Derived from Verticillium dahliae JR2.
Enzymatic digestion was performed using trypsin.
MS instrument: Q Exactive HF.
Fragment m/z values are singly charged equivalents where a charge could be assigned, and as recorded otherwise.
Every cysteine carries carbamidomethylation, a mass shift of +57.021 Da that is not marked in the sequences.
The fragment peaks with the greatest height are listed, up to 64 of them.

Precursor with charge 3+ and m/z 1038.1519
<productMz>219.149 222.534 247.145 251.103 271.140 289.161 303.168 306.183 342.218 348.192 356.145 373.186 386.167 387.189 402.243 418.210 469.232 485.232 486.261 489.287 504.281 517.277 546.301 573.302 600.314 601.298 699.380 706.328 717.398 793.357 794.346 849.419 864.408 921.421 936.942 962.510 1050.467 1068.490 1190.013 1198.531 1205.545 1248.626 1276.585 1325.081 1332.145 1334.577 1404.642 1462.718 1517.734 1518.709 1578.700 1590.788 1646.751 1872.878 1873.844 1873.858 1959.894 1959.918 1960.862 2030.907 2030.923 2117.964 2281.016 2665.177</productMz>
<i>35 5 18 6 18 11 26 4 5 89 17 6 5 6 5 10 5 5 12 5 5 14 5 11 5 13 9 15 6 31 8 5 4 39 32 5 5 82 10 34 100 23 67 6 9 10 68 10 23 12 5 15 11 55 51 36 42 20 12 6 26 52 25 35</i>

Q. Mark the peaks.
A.
  219.149 int. FV-CO
  247.145 int. FV
  251.103 int. YS
  271.140 int. VGN
  289.161 y2
  348.192 b3
  356.145 int. PEE
  386.167 int. GNVD
  402.243 y3
  418.210 int. FVGN
  469.232 int. PEEI
  504.281 b5
  546.301 y5
  600.314 b6-H2O
  601.298 b6-NH3
  699.380 b7-H2O
  706.328 y6
  717.398 b7
  793.357 y7
  921.421 y8
  936.942 y16^2
  1050.467 y9-H2O
  1068.490 y9
  1190.013 y21-NH3^2
  1198.531 y21^2
  1205.545 y10
  1276.585 y11
  1325.081 y24-NH3^2
  1404.642 y12
  1517.734 y13
  1578.700 b15-NH3
  1646.751 y14
  1872.878 y16
  1959.894 y17
  2030.923 y18
  2117.964 y19
  2281.016 y20

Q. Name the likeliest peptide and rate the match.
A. SIFVGNVDYSASPEEIQAHFQSCGSINR
Match probability: 0.99
Alternative assignments: none in contention

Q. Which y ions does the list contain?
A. y2, y3, y5, y6, y7, y8, y9, y10, y11, y12, y13, y14, y16, y17, y18, y19, y20 and y21.

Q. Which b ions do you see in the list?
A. b3, b5 and b7.

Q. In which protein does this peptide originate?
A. RRM domain-containing protein (BJF96_g7078, A0A2J8EZW0), residues 82 to 109.